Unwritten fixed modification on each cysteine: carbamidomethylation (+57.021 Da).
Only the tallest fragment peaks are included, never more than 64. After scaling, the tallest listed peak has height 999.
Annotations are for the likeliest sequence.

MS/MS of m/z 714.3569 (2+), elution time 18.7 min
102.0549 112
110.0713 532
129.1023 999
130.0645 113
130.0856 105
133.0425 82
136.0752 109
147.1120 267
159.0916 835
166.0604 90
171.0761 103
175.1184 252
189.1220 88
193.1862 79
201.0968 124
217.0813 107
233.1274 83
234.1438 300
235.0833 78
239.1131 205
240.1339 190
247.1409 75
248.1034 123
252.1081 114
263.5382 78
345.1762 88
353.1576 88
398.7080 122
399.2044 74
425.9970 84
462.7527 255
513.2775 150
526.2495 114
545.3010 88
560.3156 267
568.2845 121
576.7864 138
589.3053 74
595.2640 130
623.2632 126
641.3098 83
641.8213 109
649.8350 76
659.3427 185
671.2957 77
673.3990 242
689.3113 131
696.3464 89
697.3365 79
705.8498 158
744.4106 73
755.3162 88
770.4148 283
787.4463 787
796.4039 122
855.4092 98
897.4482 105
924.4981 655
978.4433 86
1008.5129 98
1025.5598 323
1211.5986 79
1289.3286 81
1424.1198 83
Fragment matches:
ion	m/z
y1	147.1120
y4	560.3156
y5	673.3990
y6	787.4463
y7	924.4981
y7^2	462.7527
y8	1025.5598
y8^2	513.2775
y10^2	649.8350
b2	217.0813
b6	755.3162
b9^2	576.7864
b10^2	641.3098
y1-H2O	129.1023
y1-NH3	130.0856
y6-NH3	770.4148
y8-NH3	1008.5129
b5-H2O	623.2632
b8-H2O	978.4433
a1	102.0549
p-NH3^2	705.8498
internal-TH	239.1131
internal-HN	252.1081
internal-THN	353.1576
imm. H	110.0713
imm. W	159.0916
Shortlist:
- ESWTHNIQREK | near certain, 99%
Mods: none
Theoretical neutral mass: 1426.6953 Da
Error: +2.7 ppm
Precursor neutral mass: 1426.699 Da

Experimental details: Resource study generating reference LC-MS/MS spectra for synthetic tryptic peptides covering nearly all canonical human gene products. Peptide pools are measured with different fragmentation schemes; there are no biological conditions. Experimental condition: run type: standard. Fragmentation was carried out by HCD. Origin: chemical peptide synthesis.